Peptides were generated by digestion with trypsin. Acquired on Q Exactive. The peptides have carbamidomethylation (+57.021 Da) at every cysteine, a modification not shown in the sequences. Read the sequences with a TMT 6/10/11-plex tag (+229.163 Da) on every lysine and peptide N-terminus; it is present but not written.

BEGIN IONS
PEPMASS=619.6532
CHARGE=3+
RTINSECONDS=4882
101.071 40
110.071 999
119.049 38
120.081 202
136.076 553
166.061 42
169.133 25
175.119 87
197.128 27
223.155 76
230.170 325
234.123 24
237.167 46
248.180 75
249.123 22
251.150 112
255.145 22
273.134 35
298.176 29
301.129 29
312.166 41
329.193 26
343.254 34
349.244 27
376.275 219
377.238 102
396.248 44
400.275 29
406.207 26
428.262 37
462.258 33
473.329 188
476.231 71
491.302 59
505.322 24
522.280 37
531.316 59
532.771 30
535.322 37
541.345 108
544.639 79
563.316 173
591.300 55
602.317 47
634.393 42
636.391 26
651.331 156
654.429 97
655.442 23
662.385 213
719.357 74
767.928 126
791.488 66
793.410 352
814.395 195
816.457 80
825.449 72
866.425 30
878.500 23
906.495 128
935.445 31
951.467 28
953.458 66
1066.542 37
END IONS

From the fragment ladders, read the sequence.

With m/z 619.6532 and charge 3+, the precursor has a neutral mass of 1855.938 Da.

y ions in order from the C-terminus, measured from water plus a proton (19.018):
y1 376.275: +357.257 = K(+229.16)
y2 491.302: +115.027 = D
y3 651.331: +160.029 = C(+57.02)
y4 814.395: +163.064 = Y
MH+ exceeds the last y ion by 1042.55, corresponding to a gap of unknown composition

b ladder (N-terminus first), start = proton (1.007):
b1 343.254: +342.247 = L/I with the terminal +229.16
b2 400.275: +57.021 = G
b3 531.316: +131.041 = M
b5 793.410: +262.094 = a gap consistent with D + F, or M + M
b6 906.495: +113.085 = L/I

Joining the ladders at b 906.495 and y 814.395: 137.06 = H

So far the sequence reads LGM(262.094 Da)LHYCDK, with masses in place of the unread parts. L = Leu or Ile.

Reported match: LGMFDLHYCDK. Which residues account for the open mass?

- FD: calculated 262.095, observed 262.094
The whole peptide comes to 1855.937 Da, against 1855.938 measured.

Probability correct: 99%
Peak annotations: 376.28 (y1), 491.30 (y2), 651.33 (y3), 814.40 (y4), 476.23 (y5++), 532.77 (y6++), 343.25 (b1), 400.28 (b2), 531.32 (b3), 793.41 (b5), 906.50 (b6), 522.28 (b7++), 878.50 (a6), 223.16 (internal LH-CO), 251.15 (internal LH), 273.13 (internal HY-CO), 301.13 (internal HY), 110.07 (imm(H)), 120.08 (imm(F)), 136.08 (imm(Y)), 230.17 (intact tag)
Likely interfering peptide: TMEQFSIHIIVGPR [z=3] - 175.12 (y1), 329.19 (y3), 428.26 (y4), 462.26 (b2), 541.35 (y5), 591.30 (b3), 654.43 (y6), 719.36 (b4), 791.49 (y7), 866.43 (b5), 953.46 (b6), 1066.54 (b7)